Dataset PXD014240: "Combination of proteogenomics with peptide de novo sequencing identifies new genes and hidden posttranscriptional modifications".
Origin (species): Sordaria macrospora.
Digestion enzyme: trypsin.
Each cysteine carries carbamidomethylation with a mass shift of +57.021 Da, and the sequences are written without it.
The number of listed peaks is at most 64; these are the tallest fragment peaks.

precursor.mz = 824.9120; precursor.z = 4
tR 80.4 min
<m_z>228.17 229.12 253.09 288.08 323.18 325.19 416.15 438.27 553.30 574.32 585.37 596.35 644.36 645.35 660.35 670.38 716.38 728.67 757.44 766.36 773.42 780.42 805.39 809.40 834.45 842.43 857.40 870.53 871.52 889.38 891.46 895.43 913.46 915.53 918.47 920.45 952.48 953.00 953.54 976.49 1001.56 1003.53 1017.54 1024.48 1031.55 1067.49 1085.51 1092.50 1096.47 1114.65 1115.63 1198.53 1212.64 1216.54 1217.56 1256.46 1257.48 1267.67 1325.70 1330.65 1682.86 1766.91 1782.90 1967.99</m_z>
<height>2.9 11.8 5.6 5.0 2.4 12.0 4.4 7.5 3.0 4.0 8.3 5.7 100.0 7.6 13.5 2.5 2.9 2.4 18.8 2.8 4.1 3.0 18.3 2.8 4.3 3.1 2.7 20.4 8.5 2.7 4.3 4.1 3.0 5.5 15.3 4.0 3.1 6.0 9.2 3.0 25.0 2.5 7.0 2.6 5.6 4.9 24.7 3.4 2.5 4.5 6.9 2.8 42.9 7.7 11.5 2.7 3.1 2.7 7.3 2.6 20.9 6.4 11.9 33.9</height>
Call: EVVKDVQDGDM[Oxidation]IWVHDYHLMLLPQMLR
Match probability: 0.50
Alternatives: EVVKDVQDGDMIWVHDYHLM[Oxidation]LLPQMLR [0.30]
Fragment annotation, assuming the first:
- 644.36: y5
- 757.44: y6
- 870.53: y7
- 1001.56: y8
- 1114.65: y9
- 976.49: y15 2+
- 229.12: b2
- 670.38: b6
- 913.46: b8
- 1085.51: b10
- 766.36: b13 2+
- 438.27: b4-H2O
- 553.30: b5-H2O
- 780.42: b7-H2O
- 952.48: b9-H2O
- 1067.49: b10-H2O
- 288.08: internal DGD